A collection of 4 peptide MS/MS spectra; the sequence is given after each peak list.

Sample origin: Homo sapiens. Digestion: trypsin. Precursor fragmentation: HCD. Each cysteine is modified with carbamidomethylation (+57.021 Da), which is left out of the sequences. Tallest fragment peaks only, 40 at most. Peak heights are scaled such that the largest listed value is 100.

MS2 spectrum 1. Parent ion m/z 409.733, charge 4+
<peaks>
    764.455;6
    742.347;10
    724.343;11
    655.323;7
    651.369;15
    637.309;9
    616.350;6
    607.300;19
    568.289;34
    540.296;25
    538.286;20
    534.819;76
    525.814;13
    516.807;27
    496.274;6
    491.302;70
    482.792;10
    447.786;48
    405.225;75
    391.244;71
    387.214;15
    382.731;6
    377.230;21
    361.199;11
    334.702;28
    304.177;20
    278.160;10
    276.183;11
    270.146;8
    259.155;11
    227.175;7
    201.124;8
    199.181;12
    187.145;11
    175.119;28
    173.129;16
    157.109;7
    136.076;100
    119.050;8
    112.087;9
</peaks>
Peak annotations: imm(R-NH3) = 112.09, imm(Y) = 136.08, y1-H2O+ = 157.11, SL-CO internal = 173.13, y1+ = 175.12, LL-CO internal = 199.18, SL internal = 201.12, LL internal = 227.18, a2+ = 276.18, y4++ = 278.16, b2+ = 304.18, y5++ = 334.70, a3+ = 377.23, y6-NH3++ = 382.73, b3-H2O+ = 387.21, y6++ = 391.24, b3+ = 405.23, y7++ = 447.79, y8-NH3++ = 482.79, y8++ = 491.30, y9-H2O++ = 525.81, y9++ = 534.82, y4-NH3+ = 538.29, a4+ = 540.30, b4+ = 568.29, y10++ = 616.35, b5-H2O+ = 637.31, y5-NH3+ = 651.37, b5+ = 655.32, b6-H2O+ = 724.34, b6+ = 742.35, y6-NH3+ = 764.46
Best hit: RFTYSSLLLSHRR [99%]
Bonds covered: 9 of 12
Species: Homo sapiens
Order not shown by the fragments: R1-F2, S10-R12

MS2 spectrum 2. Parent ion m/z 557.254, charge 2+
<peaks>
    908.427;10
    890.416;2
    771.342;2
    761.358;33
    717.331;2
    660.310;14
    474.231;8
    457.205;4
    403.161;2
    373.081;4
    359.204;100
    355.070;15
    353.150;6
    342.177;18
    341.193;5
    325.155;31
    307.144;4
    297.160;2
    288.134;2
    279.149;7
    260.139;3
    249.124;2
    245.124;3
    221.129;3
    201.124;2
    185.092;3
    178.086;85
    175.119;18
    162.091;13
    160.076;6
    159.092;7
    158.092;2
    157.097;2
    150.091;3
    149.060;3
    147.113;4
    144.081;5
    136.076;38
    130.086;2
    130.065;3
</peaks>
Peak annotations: imm(Y) = 136.08, PS-CO internal = 157.10, y1-NH3+ = 158.09, imm(W) = 159.09, y1+ = 175.12, a1+ = 178.09, PS internal = 185.09, FT-CO internal = 221.13, y2-NH3+ = 245.12, FT internal = 249.12, TW-CO internal = 260.14, TW internal = 288.13, a2+ = 325.16, y3-H2O+ = 341.19, y3-NH3+ = 342.18, b2+ = 353.15, y3+ = 359.20, TWD internal = 403.16, y4-NH3+ = 457.21, y4+ = 474.23, y5+ = 660.31, y6+ = 761.36, y7-H2O+ = 890.42, y7+ = 908.43
Best hit: [+42.0106]-YFTWDPSR [99%]
Bonds covered: 6 of 7
Species: Homo sapiens
Order not shown by the fragments: P6-S7

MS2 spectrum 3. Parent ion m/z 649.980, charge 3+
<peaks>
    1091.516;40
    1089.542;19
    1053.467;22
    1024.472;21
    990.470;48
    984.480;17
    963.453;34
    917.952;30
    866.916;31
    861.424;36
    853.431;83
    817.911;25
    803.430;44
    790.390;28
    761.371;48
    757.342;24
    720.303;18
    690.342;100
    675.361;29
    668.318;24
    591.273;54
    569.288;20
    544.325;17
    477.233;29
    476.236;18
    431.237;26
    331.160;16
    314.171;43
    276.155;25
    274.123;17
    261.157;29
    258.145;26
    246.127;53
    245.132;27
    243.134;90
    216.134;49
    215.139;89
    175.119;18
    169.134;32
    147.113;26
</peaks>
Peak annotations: y1+ = 147.11, b2+ = 216.13, y2+ = 261.16, b3+ = 331.16, y4+ = 477.23, y5+ = 591.27, y6+ = 690.34, b7+ = 757.34, y7+ = 803.43, y8+ = 963.45, b10+ = 984.48, y10+ = 1091.52
Best hit: SKDPNSQVGACIVNSENK selected as M+1 [90%]
Bonds covered: 11 of 17
Species: Homo sapiens
Order not shown by the fragments: S1-K2, P4-Q7, G9-A10, S15-E16

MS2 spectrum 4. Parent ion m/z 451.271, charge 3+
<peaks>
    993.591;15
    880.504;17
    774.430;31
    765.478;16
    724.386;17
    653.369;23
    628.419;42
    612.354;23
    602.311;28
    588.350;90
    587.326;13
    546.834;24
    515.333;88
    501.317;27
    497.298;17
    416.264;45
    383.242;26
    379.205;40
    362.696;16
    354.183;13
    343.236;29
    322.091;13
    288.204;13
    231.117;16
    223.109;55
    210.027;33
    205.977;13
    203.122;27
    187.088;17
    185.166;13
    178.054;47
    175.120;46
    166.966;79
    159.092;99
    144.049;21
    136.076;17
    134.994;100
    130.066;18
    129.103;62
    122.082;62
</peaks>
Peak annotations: y1+ = 175.12, b6-NH3++ = 354.18, b6++ = 362.70, y6++ = 383.24, y3+ = 416.26, y8++ = 497.30, y4+ = 515.33, y9++ = 546.83, b5+ = 587.33, y10++ = 612.35, y5+ = 628.42, b6+ = 724.39, y6+ = 765.48, y7+ = 880.50, y8+ = 993.59
Best hit: KMVLDHLVIQR [99%]
Bonds covered: 9 of 10
Order not shown by the fragments: I9-Q10